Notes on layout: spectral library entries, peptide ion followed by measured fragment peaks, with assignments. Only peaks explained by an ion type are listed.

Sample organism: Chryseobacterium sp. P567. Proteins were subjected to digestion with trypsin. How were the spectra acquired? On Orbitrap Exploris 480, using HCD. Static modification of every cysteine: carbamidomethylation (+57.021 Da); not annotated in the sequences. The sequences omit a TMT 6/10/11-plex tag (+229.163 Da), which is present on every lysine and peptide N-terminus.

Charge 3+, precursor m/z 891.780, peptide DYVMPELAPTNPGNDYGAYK
#1 [136.076,4] "immonium Y"
#2 [155.081,4] "int. PG"
#3 [171.113,6] "int. PT-CO"
#4 [181.097,11] "int. PT-H2O"
#5 [199.108,11] "int. PT"
#6 [212.103,2] "int. NP"
#7 [227.103,19] "int. PE"
#8 [230.170,13] "whole tag"
#9 [269.124,11] "int. NPG"
#10 [295.140,17] "int. PTN-H2O"
#11 [313.151,17] "int. PTN"
#12 [340.187,8] "int. PEL"
#13 [345.197,9] "b1"
#14 [376.276,27] "y1"
#15 [384.152,19] "int. PGND"
#16 [411.224,4] "int. PELA"
#17 [480.265,5] "a2"
#18 [508.260,19] "b2"
#19 [539.339,32] "y2"
#20 [547.215,3] "int. PGNDY"
#21 [579.334,7] "a3"
#22 [598.300,3] "y9-H2O²⁺"
#23 [598.795,5] "y9-NH3²⁺"
#24 [607.329,53] "b3"
#25 [610.376,13] "y3"
#26 [667.397,52] "y4"
#27 [710.374,7] "a4"
#28 [738.369,100] "b4"
#29 [754.865,2] "y12-NH3²⁺"
#30 [763.377,4] "y12²⁺"
#31 [830.459,36] "y5"
#32 [835.422,3] "b5"
#33 [936.468,7] "a6"
#34 [945.487,15] "y6"
#35 [964.463,58] "b6"
#36 [1049.552,7] "a7"
#37 [1059.530,12] "y7"
#38 [1077.548,32] "b7"
#39 [1116.552,10] "y8"
#40 [1120.591,3] "a8"
#41 [1130.578,2] "b8-H2O"
#42 [1148.585,43] "b8"
#43 [1195.596,3] "y9-H2O"
#44 [1196.585,4] "y9-NH3"
#45 [1213.604,39] "y9"
#46 [1327.649,3] "y10"
#47 [1460.730,3] "b11"
#48 [1461.730,3] "b11+i"
#49 [1525.749,7] "y12"
Match confidence: almost certain